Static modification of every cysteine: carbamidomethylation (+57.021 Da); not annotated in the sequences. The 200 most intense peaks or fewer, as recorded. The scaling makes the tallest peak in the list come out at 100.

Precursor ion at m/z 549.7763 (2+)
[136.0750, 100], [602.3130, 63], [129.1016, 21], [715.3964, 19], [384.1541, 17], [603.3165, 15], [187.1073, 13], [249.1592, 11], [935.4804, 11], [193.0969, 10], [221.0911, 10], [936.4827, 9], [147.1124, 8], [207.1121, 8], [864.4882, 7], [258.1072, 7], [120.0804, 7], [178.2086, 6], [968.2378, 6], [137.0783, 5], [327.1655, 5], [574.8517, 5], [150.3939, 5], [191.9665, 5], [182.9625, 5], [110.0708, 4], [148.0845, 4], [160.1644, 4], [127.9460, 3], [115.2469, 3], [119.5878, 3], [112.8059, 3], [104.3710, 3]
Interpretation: YGYLPTQEK, probability 0.99
Formula: C51H75N11O16 | Theoretical neutral mass: 1097.5393 Da | Precursor error: -1.2 ppm | Intensity explained: 74% | Bonds covered: 5 of 8 | Taxon: Flavobacterium johnsoniae | Precursor neutral mass: 1097.538 Da | Order not fixed by the main ion series: P5-E8
Peak labels: 129.1016 = y1-18 | 136.0750 = Y immonium | 137.0783 = Y immonium iso1 | 147.1124 = y1 | 193.0969 = a2 | 221.0911 = b2 | 258.1072 = internal QE | 327.1655 = internal PTQ | 384.1541 = b3 | 602.3130 = y5 | 603.3165 = y5 iso1 | 715.3964 = y6 | 935.4804 = y8 | 936.4827 = y8 iso1

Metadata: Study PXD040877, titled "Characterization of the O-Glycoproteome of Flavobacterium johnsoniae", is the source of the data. Biological source: Flavobacterium johnsoniae UW101. Recorded for this sample: strain: UW101; extract: SDS-PAGE gel bands, trypsin digest. Enzymatic digestion was performed using trypsin. The peptides were measured on Orbitrap Fusion Lumos.